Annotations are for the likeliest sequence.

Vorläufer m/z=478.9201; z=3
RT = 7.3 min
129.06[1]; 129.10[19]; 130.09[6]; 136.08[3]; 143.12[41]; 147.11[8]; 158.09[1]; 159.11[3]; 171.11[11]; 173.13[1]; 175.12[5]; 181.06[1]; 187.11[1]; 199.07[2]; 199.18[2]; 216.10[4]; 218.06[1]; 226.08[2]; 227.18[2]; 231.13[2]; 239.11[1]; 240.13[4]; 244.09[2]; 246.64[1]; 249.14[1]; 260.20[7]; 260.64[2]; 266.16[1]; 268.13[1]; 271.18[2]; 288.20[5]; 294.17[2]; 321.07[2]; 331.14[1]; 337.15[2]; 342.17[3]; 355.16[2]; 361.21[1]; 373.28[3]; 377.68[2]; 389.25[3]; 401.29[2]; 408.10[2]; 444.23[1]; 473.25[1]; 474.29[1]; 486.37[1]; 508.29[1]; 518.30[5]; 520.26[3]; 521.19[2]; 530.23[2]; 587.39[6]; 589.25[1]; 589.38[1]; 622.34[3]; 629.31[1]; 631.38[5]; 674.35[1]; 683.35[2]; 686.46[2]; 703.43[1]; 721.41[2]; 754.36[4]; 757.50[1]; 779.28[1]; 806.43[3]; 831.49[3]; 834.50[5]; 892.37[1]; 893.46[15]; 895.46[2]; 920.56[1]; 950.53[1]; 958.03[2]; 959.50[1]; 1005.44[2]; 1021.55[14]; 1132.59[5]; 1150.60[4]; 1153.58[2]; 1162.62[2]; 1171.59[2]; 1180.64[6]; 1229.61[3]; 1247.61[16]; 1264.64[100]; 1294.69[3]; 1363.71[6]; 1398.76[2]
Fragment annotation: y11 at 1264.64, a2 at 143.12, y1-18 at 129.10, y11-17 at 1247.61, y8 at 893.46, y9 at 1021.55, b2 at 171.11, y1 at 147.11, y2 at 260.20, y12 at 1363.71, y1-17 at 130.09, y10-18 at 1132.59, NE-28 internal at 216.10, y10 at 1150.60, y7 at 806.43, y3 at 373.28, NE internal at 244.09, LL-28 internal at 199.18, NE-18 internal at 226.08, SCNC internal at 408.10, LL internal at 227.18, CNC internal at 321.07, CN internal at 218.06, y4 at 486.37, y5 at 589.38, NCL internal at 331.14, b3-17 at 268.13, NCLL internal at 444.23, precursor-17(3+) at 473.25
Proposed sequence: AVNEKSCNCLLLK
Certainty: very high
Modified residues: none
Theoretical neutral mass: 1433.7371 Da
Bonds covered: 11 of 12
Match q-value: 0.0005
Protein: phosphopyruvate hydratase (ENO1, A0A0D9S8Q7)
Precursor neutral mass: 1433.738 Da
Residues whose order the peaks leave open: C7-N8
Probable co-eluting peptide: KHLEINPDHPIVETLR/4 at m/z 478.52, with y1 at 175.12, b2 at 266.16, y2 at 288.20, y3 at 389.25, b4 at 508.29, y4 at 518.30, b11 at 1294.69

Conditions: The sample: strain: Vero; material: cell culture supernatant; extract: SP3 bead-based trypsin digest. Digestion was done with trypsin. Spectra from Q Exactive.